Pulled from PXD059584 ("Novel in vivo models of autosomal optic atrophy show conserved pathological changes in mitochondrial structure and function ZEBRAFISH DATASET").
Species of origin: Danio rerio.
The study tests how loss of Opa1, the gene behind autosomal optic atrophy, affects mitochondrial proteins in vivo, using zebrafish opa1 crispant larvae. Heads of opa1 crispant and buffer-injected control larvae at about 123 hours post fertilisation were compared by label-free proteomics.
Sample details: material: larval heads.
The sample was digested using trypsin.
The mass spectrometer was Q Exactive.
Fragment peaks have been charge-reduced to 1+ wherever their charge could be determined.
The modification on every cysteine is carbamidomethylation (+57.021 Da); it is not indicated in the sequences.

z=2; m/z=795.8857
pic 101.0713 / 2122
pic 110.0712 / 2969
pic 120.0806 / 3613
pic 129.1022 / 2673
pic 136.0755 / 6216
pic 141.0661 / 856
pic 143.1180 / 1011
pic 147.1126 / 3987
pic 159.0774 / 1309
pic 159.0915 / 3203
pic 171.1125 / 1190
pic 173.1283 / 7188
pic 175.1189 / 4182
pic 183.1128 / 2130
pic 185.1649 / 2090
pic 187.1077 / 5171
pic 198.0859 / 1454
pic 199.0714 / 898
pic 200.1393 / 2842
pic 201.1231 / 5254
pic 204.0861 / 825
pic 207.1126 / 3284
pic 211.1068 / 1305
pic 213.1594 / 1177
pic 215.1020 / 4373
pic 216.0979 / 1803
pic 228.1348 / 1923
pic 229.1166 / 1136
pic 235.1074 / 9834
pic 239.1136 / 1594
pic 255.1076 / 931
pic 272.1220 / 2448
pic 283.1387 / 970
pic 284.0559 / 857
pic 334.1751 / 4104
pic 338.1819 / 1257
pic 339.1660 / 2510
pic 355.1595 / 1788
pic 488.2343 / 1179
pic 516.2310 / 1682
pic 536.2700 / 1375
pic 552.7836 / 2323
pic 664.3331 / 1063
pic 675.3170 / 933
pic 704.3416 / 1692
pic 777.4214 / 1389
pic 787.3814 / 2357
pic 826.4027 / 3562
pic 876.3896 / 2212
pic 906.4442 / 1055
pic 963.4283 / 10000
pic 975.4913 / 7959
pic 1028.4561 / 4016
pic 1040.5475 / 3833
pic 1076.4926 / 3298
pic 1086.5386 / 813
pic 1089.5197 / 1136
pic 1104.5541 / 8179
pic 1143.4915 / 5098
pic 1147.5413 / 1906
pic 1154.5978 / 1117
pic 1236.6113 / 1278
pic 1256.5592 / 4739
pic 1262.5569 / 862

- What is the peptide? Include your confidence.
  1. DVGTNPTELQEM[+15.9949]LK, 99%

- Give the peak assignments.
  m/z 147.11: y1 +K
m/z 536.27: y4 +EM[+15.9949]L
m/z 664.33: y5 +Q
m/z 777.42: y6 +L
m/z 906.44: y7 +E
m/z 1104.55: y9 +PT
m/z 552.78: y9(2+)
m/z 215.10: b2 +DV
m/z 272.12: b3 +G
m/z 129.10: y1-H2O
m/z 1086.54: y9-H2O
m/z 1154.60: y10-CH4SO
m/z 355.16: b4-H2O
m/z 187.11: a2
m/z 787.38: precursor-NH3(2+)
m/z 101.07: Q immonium

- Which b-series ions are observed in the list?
  b2 and b3.

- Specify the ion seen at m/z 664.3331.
  The ion observed at m/z 664.3331 is y5. It represents the last 5 residues (QEMLK), charge 1+.